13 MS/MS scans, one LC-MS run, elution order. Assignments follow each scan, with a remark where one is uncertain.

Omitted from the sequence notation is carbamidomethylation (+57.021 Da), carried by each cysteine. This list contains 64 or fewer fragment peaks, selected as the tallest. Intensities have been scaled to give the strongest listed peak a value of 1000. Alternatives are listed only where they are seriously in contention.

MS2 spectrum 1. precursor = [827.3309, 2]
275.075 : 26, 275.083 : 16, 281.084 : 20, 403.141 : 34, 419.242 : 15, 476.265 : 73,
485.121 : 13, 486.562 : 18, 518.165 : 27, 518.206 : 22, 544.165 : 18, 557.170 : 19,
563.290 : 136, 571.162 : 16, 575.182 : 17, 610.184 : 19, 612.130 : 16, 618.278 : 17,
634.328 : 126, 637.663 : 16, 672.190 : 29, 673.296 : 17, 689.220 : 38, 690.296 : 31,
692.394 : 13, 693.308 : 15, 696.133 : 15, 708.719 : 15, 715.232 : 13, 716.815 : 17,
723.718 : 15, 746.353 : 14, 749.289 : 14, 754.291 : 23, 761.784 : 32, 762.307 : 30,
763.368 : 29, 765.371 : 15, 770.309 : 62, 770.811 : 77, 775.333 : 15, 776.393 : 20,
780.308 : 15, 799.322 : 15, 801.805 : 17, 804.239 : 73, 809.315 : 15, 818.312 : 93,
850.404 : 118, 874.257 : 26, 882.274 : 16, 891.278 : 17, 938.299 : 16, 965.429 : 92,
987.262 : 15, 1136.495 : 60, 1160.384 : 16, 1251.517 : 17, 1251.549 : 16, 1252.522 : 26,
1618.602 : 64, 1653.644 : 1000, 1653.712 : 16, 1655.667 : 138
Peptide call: GGCQDGNDSEASGPFR
Confidence: confident
Next best: none close
Explained intensity: 71%
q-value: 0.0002
From protein: ATP-dependent RNA helicase DDX4 (Ddx4, Q61496)
Measured neutral mass: 1652.647 Da
What each peak is:
* 419.242 = y3
* 476.265 = y4
* 563.290 = y5
* 634.328 = y6
* 763.368 = y7
* 850.404 = y8
* 965.429 = y9
* 1136.495 = y11
* 1251.517 = y12
* 690.296 = y13++
* 770.309 = y14++
* 275.083 = b3
* 403.141 = b4
* 518.165 = b5
* 575.182 = b6
* 689.220 = b7
* 891.278 = b9
* 746.353 = y7-NH3
* 761.784 = y14-NH3++
* 557.170 = b6-H2O
* 874.257 = b9-NH3
* 1160.384 = b12-H2O
* 818.312 = precursor-H2O++
* 1653.644 = precursor
* 770.811 = y14++ M+1
* 1252.522 = y12 M+1

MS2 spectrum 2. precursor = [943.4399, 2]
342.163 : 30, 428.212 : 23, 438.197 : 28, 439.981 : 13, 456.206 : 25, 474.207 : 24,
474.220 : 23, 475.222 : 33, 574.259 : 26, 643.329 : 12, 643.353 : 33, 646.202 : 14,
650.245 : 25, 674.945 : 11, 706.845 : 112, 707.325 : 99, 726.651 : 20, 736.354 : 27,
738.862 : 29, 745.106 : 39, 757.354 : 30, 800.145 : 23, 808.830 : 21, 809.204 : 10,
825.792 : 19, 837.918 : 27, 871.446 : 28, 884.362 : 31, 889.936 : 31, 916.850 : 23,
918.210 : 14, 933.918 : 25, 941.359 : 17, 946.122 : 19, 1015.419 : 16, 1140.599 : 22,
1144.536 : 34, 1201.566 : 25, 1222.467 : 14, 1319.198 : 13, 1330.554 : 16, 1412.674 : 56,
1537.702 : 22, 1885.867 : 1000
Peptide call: LGDSTPGGGDSAVESGPAPSK
Confidence: probable
Next best: none close
Explained intensity: 64%
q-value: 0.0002
From protein: Dynein axonemal assembly factor 3 (Dnaaf3, Q3UYV8)
Measured neutral mass: 1884.865 Da
What each peak is:
* 643.329 = y7
* 871.446 = y9
* 1144.536 = y12
* 1201.566 = y13
* 1412.674 = y16
* 706.845 = y16++
* 757.354 = y17++
* 474.220 = b5
* 1015.419 = b12
* 1330.554 = b15
* 456.206 = b5-H2O
* 1537.702 = b18-H2O
* 1885.867 = precursor

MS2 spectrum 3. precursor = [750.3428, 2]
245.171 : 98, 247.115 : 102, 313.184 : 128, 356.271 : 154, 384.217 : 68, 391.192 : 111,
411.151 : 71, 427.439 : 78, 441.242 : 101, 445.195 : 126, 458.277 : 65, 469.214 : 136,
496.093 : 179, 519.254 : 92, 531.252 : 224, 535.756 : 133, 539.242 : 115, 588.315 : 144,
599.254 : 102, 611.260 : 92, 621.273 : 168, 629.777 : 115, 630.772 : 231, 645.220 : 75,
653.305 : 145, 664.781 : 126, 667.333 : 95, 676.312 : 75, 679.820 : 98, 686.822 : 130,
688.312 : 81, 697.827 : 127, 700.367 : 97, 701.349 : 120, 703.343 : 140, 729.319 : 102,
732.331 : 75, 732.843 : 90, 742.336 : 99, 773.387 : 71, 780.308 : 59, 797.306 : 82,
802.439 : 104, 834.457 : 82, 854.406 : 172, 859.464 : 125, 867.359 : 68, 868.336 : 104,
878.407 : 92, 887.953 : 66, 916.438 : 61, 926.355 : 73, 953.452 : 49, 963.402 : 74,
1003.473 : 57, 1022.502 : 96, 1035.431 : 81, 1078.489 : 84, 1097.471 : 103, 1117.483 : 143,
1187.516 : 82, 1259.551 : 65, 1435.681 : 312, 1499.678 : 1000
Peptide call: LQAAM[+15.9949]DTSFQM[+15.9949]PK
Confidence: probable
Next best: none close
Explained intensity: 30%
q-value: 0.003
From protein: Cilia- and flagella-associated protein 91 (Cfap91, Q8BRC6)
Measured neutral mass: 1498.671 Da
What each peak is:
* 391.192 = y3
* 519.254 = y4
* 854.406 = y7
* 1187.516 = y10
* 629.777 = y11++
* 313.184 = b3
* 384.217 = b4
* 531.252 = b5
* 621.273 = y11-NH3++
* 729.319 = b7-H2O
* 963.402 = b9-H2O
* 1499.678 = precursor

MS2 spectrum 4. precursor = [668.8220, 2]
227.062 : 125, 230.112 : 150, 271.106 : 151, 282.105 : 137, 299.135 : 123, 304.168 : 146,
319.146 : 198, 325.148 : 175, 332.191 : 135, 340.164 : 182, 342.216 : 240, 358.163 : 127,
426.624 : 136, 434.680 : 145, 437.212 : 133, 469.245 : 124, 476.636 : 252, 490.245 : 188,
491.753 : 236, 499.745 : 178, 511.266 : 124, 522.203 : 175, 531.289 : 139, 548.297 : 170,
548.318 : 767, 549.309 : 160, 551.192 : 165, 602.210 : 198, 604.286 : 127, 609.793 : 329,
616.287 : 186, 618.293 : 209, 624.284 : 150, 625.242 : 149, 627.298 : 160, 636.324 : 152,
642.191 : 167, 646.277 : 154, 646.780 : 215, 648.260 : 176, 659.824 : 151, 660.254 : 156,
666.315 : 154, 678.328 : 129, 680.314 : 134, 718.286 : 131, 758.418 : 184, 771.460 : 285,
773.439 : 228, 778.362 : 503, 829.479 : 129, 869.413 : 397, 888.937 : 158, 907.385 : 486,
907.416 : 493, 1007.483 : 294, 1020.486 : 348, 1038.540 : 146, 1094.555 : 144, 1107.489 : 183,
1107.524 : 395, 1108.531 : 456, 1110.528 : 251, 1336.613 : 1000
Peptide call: TQSIEDDPIYR
Confidence: confident
Next best: none close
Explained intensity: 28%
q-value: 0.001
From protein: Protein polyglycylase TTLL10 (Ttll10, A4Q9F3)
Measured neutral mass: 1335.629 Da
What each peak is:
* 548.318 = y4
* 778.362 = y6
* 907.416 = y7
* 1020.486 = y8
* 1107.524 = y9
* 618.293 = y10++
* 230.112 = b2
* 531.289 = y4-NH3
* 609.793 = y10-NH3++
* 299.135 = b3-H2O
* 659.824 = precursor-H2O++
* 1108.531 = y9 M+1

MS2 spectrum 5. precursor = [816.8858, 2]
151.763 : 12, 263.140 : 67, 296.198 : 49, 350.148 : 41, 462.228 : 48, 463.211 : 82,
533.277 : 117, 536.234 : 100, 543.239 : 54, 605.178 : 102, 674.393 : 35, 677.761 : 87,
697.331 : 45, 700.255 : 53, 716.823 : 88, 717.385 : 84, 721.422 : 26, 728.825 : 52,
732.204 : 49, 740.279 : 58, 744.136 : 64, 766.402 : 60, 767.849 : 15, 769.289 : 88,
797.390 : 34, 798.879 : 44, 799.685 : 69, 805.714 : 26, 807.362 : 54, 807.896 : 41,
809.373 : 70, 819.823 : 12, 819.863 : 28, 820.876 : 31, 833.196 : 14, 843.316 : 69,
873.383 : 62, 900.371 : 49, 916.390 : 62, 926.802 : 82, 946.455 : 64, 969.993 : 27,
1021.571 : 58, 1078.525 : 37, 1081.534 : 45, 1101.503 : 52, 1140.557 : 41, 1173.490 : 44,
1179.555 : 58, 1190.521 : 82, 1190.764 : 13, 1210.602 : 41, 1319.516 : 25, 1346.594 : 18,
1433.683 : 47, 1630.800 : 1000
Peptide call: VTLEDENDALATADR
Confidence: probable
Next best: none close
Explained intensity: 13%
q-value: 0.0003
Measured neutral mass: 1631.757 Da
What each peak is:
* 462.228 = y4
* 717.385 = y7
* 946.455 = y9
* 1190.521 = y11
* 716.823 = y13++
* 916.390 = b8
* 1173.490 = y11-NH3
* 296.198 = b3-H2O

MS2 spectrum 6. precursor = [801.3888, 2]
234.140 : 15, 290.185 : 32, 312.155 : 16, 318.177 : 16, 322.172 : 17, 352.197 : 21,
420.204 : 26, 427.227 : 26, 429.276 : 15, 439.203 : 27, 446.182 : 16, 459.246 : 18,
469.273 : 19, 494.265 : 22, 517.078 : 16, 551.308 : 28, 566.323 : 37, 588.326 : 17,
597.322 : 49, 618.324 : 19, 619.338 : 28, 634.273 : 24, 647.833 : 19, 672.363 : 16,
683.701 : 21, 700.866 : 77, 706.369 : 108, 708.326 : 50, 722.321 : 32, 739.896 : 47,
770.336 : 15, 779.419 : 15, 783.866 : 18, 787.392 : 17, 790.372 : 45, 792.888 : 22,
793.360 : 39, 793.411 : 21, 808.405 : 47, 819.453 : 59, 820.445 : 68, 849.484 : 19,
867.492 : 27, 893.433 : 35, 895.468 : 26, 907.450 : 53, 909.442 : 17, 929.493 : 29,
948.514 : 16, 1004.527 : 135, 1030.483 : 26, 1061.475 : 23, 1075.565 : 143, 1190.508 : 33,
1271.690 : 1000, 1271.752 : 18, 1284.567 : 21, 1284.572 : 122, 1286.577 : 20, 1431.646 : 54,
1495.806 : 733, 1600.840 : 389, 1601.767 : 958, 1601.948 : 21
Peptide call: GIQLCHVTWSADSK
Confidence: probable
Next best: none close
Explained intensity: 5%
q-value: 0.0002
Measured neutral mass: 1600.763 Da
What each peak is:
* 234.140 = y2
* 420.204 = y4
* 893.433 = y8
* 1030.483 = y9
* 1190.508 = y10
* 1431.646 = y12
* 808.405 = b7
* 909.442 = b8
* 1286.577 = y11-NH3
Likely interfering peptide: SLEPVAGQLSNSVATK, charge 2, m/z 800.93; its peaks: b6 597.322, y6 619.338, y7 706.369, y8 819.453, y10 1004.527, y11 1075.565

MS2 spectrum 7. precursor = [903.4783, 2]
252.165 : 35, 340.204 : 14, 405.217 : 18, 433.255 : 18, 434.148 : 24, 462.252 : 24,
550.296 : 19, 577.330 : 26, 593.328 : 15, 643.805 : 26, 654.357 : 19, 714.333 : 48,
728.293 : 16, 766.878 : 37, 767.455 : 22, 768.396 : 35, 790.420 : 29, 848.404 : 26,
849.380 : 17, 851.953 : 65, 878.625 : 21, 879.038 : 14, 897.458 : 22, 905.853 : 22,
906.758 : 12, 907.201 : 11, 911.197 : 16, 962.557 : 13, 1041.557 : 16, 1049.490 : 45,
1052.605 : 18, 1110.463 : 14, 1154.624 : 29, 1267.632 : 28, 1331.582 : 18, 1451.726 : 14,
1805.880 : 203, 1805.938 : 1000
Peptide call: NLKPSNIVLVNSGYCK
Confidence: possible
Next best: none close
Measured neutral mass: 1804.942 Da
What each peak is:
* 728.293 = y6
* 654.357 = b6
* 767.455 = b7
* 962.557 = b9-NH3

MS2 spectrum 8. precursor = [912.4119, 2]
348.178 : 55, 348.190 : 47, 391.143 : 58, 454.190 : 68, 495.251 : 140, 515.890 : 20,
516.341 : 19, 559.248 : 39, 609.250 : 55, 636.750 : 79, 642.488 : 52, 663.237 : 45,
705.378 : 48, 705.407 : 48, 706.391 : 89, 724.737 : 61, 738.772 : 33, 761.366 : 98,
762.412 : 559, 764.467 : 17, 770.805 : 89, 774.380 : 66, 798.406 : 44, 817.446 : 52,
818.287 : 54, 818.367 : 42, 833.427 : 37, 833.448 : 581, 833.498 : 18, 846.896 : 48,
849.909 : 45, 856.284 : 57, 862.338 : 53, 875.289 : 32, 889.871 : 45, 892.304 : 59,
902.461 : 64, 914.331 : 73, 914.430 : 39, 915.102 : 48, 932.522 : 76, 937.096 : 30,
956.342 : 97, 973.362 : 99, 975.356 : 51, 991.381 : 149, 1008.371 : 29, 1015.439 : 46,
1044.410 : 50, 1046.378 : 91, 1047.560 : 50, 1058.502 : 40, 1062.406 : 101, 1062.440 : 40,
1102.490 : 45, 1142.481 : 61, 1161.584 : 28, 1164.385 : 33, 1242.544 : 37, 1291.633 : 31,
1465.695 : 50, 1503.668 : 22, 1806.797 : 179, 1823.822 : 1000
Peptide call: STDTEEDNVAGPLFSNK
Confidence: probable
Next best: none close
Explained intensity: 55%
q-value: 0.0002
From protein: Calcium-binding tyrosine phosphorylation-regulated protein (Cabyr, Q9D424)
Measured neutral mass: 1822.809 Da
What each peak is:
* 348.190 = y3
* 495.251 = y4
* 705.378 = y6
* 762.412 = y7
* 833.448 = y8
* 932.522 = y9
* 1161.584 = y11
* 818.367 = y15++
* 663.237 = b6
* 892.304 = b8
* 991.381 = b9
* 1062.406 = b10
* 1503.668 = y14-NH3
* 875.289 = b8-NH3
* 973.362 = b9-H2O
* 1044.410 = b10-H2O
* 1823.822 = precursor

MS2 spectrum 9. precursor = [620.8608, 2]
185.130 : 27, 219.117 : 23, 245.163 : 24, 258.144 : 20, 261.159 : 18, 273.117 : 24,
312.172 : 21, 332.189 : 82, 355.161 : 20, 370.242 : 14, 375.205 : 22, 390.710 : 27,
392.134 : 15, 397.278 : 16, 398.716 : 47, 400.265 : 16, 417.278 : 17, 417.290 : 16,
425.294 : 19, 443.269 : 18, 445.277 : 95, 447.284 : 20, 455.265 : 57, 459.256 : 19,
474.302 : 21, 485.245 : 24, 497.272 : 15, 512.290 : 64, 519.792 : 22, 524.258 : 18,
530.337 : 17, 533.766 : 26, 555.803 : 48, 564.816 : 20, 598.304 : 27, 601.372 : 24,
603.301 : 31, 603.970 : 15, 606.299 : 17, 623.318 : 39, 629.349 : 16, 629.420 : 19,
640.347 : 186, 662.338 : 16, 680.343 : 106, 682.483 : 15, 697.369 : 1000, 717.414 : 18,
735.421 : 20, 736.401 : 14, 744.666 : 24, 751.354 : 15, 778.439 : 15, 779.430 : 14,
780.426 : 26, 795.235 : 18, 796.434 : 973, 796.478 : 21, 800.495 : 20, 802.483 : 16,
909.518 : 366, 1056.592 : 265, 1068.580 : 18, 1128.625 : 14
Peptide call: LAFLVGQSIHR
Confidence: confident
Next best: none close
Explained intensity: 81%
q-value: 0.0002
From protein: Piwi-like protein 1 (Piwil1, Q9JMB7)
Measured neutral mass: 1239.707 Da
What each peak is:
* 312.172 = y2
* 512.290 = y4
* 640.347 = y5
* 697.369 = y6
* 796.434 = y7
* 398.716 = y7++
* 909.518 = y8
* 455.265 = y8++
* 1056.592 = y9
* 185.130 = b2
* 332.189 = b3
* 445.277 = b4
* 601.372 = b6
* 623.318 = y5-NH3
* 680.343 = y6-NH3
* 778.439 = y7-H2O
* 519.792 = y9-H2O++
* 555.803 = y10-NH3++
* 261.159 = internal-FL
* 273.117 = internal-GQS

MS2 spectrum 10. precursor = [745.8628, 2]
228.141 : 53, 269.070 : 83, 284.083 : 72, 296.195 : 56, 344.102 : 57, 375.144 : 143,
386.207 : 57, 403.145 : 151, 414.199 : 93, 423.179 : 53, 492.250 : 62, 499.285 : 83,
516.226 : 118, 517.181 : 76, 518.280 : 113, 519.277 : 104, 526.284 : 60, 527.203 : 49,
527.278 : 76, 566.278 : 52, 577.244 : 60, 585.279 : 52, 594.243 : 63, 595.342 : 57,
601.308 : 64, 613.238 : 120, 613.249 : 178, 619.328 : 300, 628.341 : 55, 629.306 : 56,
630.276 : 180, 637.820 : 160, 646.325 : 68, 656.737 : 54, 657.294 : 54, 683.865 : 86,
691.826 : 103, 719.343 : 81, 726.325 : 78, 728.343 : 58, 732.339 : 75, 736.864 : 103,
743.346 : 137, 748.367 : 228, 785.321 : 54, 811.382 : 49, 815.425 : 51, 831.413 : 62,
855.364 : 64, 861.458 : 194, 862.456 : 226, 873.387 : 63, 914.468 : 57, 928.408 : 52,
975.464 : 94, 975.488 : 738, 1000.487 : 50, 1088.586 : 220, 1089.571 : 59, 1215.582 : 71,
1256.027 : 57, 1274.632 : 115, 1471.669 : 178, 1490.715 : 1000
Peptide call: SEGELNLETLEEK
Confidence: confident
Next best: none close
Explained intensity: 58%
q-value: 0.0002
From protein: A-kinase anchor protein 4 (Akap4, Q60662)
Measured neutral mass: 1489.711 Da
What each peak is:
* 518.280 = y4
* 619.328 = y5
* 748.367 = y6
* 861.458 = y7
* 975.488 = y8
* 1088.586 = y9
* 1274.632 = y11
* 637.820 = y11++
* 403.145 = b4
* 516.226 = b5
* 630.276 = b6
* 743.346 = b7
* 1215.582 = b11
* 601.308 = y5-H2O
* 629.306 = y11-NH3++
* 613.249 = b6-NH3
* 726.325 = b7-NH3
* 855.364 = b8-NH3
* 736.864 = precursor-H2O++
* 1490.715 = precursor
* 414.199 = internal-GELN

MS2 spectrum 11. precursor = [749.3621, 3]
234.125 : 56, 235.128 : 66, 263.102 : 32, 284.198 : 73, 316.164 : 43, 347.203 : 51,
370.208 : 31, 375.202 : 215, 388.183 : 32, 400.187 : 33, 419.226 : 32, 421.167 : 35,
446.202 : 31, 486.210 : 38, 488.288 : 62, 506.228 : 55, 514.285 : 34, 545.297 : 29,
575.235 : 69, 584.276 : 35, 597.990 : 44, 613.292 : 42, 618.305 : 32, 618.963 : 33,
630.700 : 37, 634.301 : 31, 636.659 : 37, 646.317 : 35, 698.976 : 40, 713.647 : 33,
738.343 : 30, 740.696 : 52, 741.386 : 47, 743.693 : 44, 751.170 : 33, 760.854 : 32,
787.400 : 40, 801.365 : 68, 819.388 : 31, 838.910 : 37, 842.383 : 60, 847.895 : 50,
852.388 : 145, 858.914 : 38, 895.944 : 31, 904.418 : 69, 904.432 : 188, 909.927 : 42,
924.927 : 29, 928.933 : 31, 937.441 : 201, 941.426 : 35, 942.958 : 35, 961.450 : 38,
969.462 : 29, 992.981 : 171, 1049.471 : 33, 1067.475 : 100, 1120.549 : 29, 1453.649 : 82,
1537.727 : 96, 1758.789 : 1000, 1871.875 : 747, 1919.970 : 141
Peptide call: NFIIGTFDATVYHM[+15.9949]TVDGTK
Confidence: probable
Next best: none close
Explained intensity: 55%
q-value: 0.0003
From protein: Cilia- and flagella-associated protein 251 (Cfap251, E9Q743)
Measured neutral mass: 2245.064 Da
What each peak is:
* 904.418 = y8
* 1067.475 = y9
* 634.301 = y11++
* 1453.649 = y13
* 1758.789 = y16
* 1871.875 = y17
* 992.981 = y18++
* 375.202 = b3
* 488.288 = b4
* 1049.471 = y9-H2O
* 842.383 = y15-H2O++
* 234.125 = a2
* 347.203 = a3
* 743.693 = precursor-NH3+++
* 263.102 = internal-FD
* 284.198 = internal-IIG
* 419.226 = internal-IGTF
* 421.167 = internal-GTFD

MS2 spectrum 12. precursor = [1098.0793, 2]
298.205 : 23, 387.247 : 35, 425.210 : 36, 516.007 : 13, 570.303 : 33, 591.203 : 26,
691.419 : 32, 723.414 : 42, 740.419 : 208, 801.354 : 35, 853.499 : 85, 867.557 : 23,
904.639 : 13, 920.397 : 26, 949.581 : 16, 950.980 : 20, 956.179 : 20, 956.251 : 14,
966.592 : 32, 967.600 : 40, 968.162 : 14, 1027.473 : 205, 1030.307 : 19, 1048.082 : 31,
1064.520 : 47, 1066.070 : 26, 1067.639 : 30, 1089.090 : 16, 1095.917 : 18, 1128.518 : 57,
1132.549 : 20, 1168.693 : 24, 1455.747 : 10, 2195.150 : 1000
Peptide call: ILATGANVILTTGGIDDM[+15.9949]YLK
Confidence: probable
Next best: none close
Explained intensity: 79%
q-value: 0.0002
Measured neutral mass: 2194.144 Da
What each peak is:
* 570.303 = y4
* 1027.473 = y9
* 1128.518 = y10
* 1455.747 = y13
* 740.419 = b8
* 853.499 = b9
* 966.592 = b10
* 1067.639 = b11
* 1168.693 = b12
* 1064.520 = y10-CH4SO
* 723.414 = b8-NH3
* 949.581 = b10-NH3
* 1089.090 = precursor-H2O++
* 2195.150 = precursor

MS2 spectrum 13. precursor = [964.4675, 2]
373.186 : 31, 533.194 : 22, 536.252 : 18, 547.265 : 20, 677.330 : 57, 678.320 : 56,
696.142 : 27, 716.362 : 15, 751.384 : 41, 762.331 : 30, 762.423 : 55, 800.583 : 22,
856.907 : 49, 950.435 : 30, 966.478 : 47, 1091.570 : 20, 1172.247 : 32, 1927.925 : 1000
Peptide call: [-17.0265]-QVSEHICLSELPFVMR
Confidence: probable
Next best: none close
Explained intensity: 77%
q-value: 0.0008
From protein: Cilia- and flagella-associated protein 251 (Cfap251, E9Q743)
Measured neutral mass: 1926.920 Da
What each peak is:
* 762.423 = y6
* 1091.570 = y9
* 751.384 = y12++
* 677.330 = b6
* 950.435 = b8
* 1927.925 = precursor

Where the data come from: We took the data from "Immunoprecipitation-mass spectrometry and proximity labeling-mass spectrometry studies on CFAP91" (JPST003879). Taxon: Mus musculus. Sample details: method: nanoLC-MS/MS, timsTOF Pro. Digestion: trypsin.